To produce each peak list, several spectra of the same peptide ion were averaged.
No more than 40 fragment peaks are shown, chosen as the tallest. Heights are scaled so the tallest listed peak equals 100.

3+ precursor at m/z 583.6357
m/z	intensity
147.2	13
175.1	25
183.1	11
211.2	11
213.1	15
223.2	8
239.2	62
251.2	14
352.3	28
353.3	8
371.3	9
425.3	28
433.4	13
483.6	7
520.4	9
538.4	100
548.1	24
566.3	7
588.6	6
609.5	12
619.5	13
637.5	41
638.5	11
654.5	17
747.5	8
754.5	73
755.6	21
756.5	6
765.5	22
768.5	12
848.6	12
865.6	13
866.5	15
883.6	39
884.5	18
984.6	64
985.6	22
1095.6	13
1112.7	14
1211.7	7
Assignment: THLGEVQTETDLHIR
ID confidence: 0.99
PTMs: none
Elemental formula: C74H121N23O26
Explained intensity: 81%
Bonds covered: 9 of 14
Annotation:
147.2	13	?
175.1	25	y1
183.1	11	?
211.2	11	a2
213.1	15	y3++
223.2	8	?
239.2	62	b2
251.2	14	?
352.3	28	b3
353.3	8	b3 iso1
371.3	9	?
425.3	28	y3
433.4	13	?
483.6	7	?
520.4	9	b5-H2O or y4-H2O
538.4	100	y4
548.1	24	?
566.3	7	?
588.6	6	?
609.5	12	a6
619.5	13	b6-H2O
637.5	41	b6
638.5	11	b6 iso1
654.5	17	?
747.5	8	?
754.5	73	y6
755.6	21	y6 iso1
756.5	6	?
765.5	22	b7
768.5	12	?
848.6	12	b8-H2O
865.6	13	y7-H2O
866.5	15	b8
883.6	39	y7
884.5	18	y7 iso1
984.6	64	y8
985.6	22	y8 iso1
1095.6	13	y9-NH3
1112.7	14	y9
1211.7	7	?

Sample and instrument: The biological material was derived from Zea mays. Spectra were acquired by HCD fragmentation. The fragment scans are low resolution (about ±0.5 m/z).